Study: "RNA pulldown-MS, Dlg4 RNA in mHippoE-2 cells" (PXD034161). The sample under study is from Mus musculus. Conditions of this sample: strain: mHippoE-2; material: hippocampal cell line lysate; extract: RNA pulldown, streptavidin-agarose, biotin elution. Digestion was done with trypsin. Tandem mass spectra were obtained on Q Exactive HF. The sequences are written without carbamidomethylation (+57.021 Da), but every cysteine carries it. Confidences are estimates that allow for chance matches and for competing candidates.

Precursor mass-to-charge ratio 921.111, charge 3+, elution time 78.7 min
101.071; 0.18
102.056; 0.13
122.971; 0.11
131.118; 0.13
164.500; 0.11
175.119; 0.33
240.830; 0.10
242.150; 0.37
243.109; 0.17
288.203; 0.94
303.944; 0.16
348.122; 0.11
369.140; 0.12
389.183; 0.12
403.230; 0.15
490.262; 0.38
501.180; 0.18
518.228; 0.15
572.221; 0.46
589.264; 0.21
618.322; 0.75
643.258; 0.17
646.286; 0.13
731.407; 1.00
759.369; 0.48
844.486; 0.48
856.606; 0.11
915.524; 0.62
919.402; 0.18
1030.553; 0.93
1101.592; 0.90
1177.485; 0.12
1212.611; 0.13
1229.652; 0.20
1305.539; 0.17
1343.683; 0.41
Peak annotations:
731.407  y6
288.203  y2
1030.553  y9
1101.592  y10
618.322  y5
915.524  y8
759.369  b7
844.486  y7
1343.683  y12
490.262  y4
242.150  b2
175.119  y1
589.264  b5
1229.652  y11
919.402  b8
101.071  immonium Q
243.109  internal NQ
1305.539  b11
518.228  b4
403.230  y3
1212.611  y11-NH3
102.056  immonium E
646.286  b6
1177.485  b10
389.183  b3
348.122  internal M(+15.99)EA
Best candidate: LQM(+15.99)EAGLCEEQLNQADALLQSDIR
ID confidence: 99%
Modifications: oxidation on M3; Chemical formula: C113H189N33O43S2; Calculated monoisotopic mass: 2760.3058 Da; Matched intensity: 85%; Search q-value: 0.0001; From protein: Plectin (Plec, Q9QXS1); Taxon: Mus musculus; Observed mass: 2760.311 Da; Stretches of unproven order: L1-Q2